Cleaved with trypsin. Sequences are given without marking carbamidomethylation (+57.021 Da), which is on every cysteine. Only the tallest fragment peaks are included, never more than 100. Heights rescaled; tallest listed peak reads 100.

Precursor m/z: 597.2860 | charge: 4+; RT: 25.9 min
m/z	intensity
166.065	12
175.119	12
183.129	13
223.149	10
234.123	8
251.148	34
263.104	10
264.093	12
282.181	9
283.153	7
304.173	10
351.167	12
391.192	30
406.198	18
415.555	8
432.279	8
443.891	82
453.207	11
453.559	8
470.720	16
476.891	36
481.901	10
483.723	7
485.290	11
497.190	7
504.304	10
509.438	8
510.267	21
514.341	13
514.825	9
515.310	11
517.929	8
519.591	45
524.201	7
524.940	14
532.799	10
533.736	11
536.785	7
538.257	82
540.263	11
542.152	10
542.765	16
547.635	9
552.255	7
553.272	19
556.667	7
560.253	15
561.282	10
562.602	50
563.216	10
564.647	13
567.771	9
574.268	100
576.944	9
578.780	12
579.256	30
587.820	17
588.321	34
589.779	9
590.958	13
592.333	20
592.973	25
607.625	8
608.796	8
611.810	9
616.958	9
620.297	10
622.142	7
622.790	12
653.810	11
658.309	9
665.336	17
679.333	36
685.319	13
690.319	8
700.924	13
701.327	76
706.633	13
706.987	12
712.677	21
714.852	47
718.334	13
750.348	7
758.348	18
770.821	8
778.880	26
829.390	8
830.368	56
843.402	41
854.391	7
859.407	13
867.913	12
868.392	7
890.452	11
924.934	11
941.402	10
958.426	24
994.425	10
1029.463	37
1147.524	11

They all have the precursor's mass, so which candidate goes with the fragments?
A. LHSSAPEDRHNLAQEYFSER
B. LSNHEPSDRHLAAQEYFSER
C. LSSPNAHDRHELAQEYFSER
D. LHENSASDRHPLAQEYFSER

D fits best.

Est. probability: 99%
Ion assignments:
175.119 → y1
391.192 → y3
538.257 → y4
701.327 → y5
351.167 → y5^2
830.368 → y6
958.426 → y7
1029.463 → y8
620.297 → y10^2
867.913 → y14^2
758.348 → y19^3
251.148 → b2
1147.524 → b10
574.268 → b10^2
622.790 → b11^2
679.333 → b12^2
714.852 → b13^2
778.880 → b14^2
519.591 → b14^3
843.402 → b15^2
562.602 → b15^3
924.934 → b16^2
616.958 → b16^3
941.402 → y7-NH3
859.407 → y14-NH3^2
282.181 → int(PLA)
504.304 → int(RHPL)